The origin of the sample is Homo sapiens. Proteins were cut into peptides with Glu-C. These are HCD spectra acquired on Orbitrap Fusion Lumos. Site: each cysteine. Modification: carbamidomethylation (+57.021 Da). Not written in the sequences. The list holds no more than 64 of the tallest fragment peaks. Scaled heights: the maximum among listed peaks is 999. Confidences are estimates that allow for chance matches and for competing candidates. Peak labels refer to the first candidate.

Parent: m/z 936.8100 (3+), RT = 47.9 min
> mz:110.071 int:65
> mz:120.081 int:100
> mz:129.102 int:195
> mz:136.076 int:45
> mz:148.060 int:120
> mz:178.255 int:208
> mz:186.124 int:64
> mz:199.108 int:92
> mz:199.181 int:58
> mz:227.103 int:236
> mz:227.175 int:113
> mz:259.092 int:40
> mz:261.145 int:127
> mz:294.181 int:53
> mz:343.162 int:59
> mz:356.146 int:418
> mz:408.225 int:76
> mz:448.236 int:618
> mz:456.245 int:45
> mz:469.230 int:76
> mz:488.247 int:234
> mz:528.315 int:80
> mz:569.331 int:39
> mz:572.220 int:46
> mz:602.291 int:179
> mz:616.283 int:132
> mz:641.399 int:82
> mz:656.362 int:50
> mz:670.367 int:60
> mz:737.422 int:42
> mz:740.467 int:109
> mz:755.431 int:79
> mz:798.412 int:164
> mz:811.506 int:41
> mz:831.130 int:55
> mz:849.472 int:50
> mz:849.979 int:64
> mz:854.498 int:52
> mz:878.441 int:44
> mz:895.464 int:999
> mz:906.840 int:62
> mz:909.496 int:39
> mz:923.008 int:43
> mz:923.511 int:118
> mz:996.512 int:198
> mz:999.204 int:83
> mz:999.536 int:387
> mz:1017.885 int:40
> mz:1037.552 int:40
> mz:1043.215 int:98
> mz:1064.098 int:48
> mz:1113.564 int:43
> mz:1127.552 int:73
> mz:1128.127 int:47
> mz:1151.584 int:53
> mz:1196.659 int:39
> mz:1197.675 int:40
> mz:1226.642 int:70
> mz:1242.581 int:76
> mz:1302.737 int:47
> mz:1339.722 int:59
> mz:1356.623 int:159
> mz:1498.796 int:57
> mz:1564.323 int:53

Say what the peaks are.
y1 +E at 148.060; y4 +PSR at 488.247; y5 +N at 602.291; y7 +PV at 798.412; y8 +P at 895.464; y8++ at 448.236; y9 +T at 996.512; y10 +M at 1127.552; y11 +D at 1242.581; y12 +N at 1356.623; b2 +IL at 227.175; b5 +VDQ at 569.331; b6 +S at 656.362; b7 +V at 755.431; b8 +V at 854.498; b12 at 1226.642; b13 +L at 1339.722; y8-NH3 at 878.441; b7-H2O at 737.422; a2 at 199.181; TP internal at 199.108; PPV internal at 294.181; VDQ internal at 343.162; PPVN internal at 408.225; LVDQ internal at 456.245

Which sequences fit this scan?
ILVDQSVVNSGNLLNDMTPPVNPSRE
Confidence: confident, 99%
Next best: none found

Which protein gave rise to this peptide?
Calnexin (CANX, P27824), residues 250 to 275.

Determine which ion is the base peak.
m/z 895.464 corresponds to y8, i.e. the last 8 residues (PPVNPSRE), charge 1+.

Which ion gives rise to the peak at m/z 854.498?
m/z 854.498 is due to b8, that is, the first 8 residues (ILVDQSVV), charge 1+.

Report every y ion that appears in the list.
y1, y4, y5, y7, y8, y9, y10, y11 and y12.